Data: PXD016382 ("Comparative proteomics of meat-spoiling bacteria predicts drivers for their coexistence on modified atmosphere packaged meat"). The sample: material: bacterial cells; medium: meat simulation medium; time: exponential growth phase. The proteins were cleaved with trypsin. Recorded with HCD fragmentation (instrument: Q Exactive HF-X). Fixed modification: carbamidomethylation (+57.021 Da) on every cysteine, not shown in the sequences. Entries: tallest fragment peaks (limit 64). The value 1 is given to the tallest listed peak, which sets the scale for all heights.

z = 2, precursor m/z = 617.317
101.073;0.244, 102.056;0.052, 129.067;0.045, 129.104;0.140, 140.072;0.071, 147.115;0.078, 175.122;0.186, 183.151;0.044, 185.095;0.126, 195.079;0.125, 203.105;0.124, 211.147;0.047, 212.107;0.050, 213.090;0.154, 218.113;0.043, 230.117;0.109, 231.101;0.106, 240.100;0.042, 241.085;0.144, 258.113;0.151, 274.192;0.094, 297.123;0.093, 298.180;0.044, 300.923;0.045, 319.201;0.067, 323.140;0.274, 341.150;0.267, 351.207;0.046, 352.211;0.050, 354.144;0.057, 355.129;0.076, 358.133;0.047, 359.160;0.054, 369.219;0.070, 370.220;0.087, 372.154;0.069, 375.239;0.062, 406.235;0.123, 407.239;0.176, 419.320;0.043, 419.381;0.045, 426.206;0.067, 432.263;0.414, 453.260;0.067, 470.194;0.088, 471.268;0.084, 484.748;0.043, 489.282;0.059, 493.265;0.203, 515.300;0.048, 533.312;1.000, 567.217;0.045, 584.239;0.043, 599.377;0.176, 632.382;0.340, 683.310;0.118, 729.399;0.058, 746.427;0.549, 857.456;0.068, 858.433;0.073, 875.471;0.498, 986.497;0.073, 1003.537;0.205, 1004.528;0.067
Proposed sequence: ETQENVTGTVR, confident, 99%
PTMs: none | Molecular formula: C49H84N16O21 | Intensity explained: 66% | Cleavages seen: 9 of 10 | From protein: Argininosuccinate synthase (argG, A0A1D2L779) | Location: 329-339
Peak assignments: 101.073 is Q immonium, 102.056 is a1, 175.122 is y1, 203.105 is a2, 212.107 is int. TQ-18, 213.090 is b2-18, 230.117 is int. TQ, 231.101 is b2, 240.100 is int. QE-18, 258.113 is int. QE, 274.192 is y2, 341.150 is b3-18, 354.144 is int. QEN-18, 359.160 is b3, 372.154 is int. QEN, 375.239 is y3, 432.263 is y4, 470.194 is b4-18, 493.265 is y9-18^2, 515.300 is y5-18, 533.312 is y5, 584.239 is b5-18, 632.382 is y6, 683.310 is b6-18, 729.399 is y7-17, 746.427 is y7, 857.456 is y8-18, 875.471 is y8, 986.497 is y9-17, 1003.537 is y9